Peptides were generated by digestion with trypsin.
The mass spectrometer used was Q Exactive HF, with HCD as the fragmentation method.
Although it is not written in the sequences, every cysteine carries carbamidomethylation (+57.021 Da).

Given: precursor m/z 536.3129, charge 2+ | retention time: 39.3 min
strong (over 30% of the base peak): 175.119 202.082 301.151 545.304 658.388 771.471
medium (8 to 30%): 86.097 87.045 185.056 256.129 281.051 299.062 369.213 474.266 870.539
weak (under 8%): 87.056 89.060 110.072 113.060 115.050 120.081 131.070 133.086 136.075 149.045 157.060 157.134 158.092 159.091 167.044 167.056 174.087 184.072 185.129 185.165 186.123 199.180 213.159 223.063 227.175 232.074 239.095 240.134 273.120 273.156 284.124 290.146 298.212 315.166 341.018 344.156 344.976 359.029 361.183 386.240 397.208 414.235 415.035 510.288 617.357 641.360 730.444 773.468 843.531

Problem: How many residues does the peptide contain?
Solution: The peptide has 10 residues.

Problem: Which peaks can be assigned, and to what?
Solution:
| m/z | ion |
|---|---|
| 86.097 | Imm-L/I |
| 87.056 | Imm-N |
| 157.134 | internal LA-28 |
| 158.092 | y1-17 |
| 174.087 | a2 |
| 175.119 | y1 |
| 184.072 | b2-18 |
| 185.056 | b2-17 |
| 185.129 | internal LA |
| 185.165 | internal VL-28 |
| 199.180 | internal LL-28 |
| 202.082 | b2 |
| 213.159 | internal VL |
| 227.175 | internal LL |
| 273.120 | y2-17 |
| 273.156 | y5(2+) |
| 284.124 | b3-17 |
| 290.146 | y2 |
| 298.212 | internal LLA |
| 301.151 | b3 |
| 344.156 | y3-17 |
| 361.183 | y3 |
| 386.240 | y7(2+) |
| 397.208 | b4-17 |
| 414.235 | b4 |
| 474.266 | y4 |
| 510.288 | b5-17 |
| 545.304 | y5 |
| 641.360 | y6-17 |
| 658.388 | y6 |
| 771.471 | y7 |
| 870.539 | y8 |

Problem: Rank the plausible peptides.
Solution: SNVLLAIADR
Estimated confidence: secure, 99%